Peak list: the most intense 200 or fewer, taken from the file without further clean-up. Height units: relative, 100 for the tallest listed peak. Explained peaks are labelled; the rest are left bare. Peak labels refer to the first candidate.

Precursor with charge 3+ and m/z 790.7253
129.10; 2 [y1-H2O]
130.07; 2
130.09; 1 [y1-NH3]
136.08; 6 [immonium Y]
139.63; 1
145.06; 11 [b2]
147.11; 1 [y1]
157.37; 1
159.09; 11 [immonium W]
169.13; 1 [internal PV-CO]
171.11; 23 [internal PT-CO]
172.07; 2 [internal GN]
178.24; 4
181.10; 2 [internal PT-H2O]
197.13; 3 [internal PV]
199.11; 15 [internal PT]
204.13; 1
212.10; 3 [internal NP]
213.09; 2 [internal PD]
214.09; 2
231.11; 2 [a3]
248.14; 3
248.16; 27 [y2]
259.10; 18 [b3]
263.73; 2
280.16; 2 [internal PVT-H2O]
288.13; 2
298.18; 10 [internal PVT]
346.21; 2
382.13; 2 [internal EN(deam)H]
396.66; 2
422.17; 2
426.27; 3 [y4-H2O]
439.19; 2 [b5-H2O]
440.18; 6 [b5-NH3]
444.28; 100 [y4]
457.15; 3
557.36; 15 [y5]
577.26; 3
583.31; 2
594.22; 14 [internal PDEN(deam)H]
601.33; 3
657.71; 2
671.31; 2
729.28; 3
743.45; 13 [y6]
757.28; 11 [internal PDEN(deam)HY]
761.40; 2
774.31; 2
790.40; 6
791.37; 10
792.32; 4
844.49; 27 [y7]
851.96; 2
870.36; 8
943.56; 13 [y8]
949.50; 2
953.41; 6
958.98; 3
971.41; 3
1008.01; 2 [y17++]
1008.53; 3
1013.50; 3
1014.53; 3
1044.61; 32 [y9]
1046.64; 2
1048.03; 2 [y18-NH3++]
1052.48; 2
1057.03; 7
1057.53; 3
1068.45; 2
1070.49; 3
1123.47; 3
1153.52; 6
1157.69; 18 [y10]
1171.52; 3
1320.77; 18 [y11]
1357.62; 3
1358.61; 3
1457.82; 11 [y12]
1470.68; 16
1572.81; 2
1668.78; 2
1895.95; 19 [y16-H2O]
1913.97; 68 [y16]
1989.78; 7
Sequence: SGNPTPDEN(deam)HYLTVTWLPVTK
Match confidence: 0.90
Modifications: deamidation on N9; Molecular formula: C107H160N26O35; Precursor mass error: +0.1 ppm; Share of listed intensity explained: 76%; Bond coverage: 15 of 20; Measured neutral mass: 2369.154 Da; Stretches of unproven order: S1-G2, P6-N9, P18-V19

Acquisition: Species in the dataset: Spodoptera frugiperda and Trichoplusia ni. Sample details: strain: High Five; material: cells; extract: tryptic peptides, high pH reversed-phase prefractionated; method: MaxQuant Andromeda peak list, HCD FTMS. The digest was prepared with trypsin. Multiply charged fragments may be listed at their singly charged m/z, since the data were charge-deconvoluted.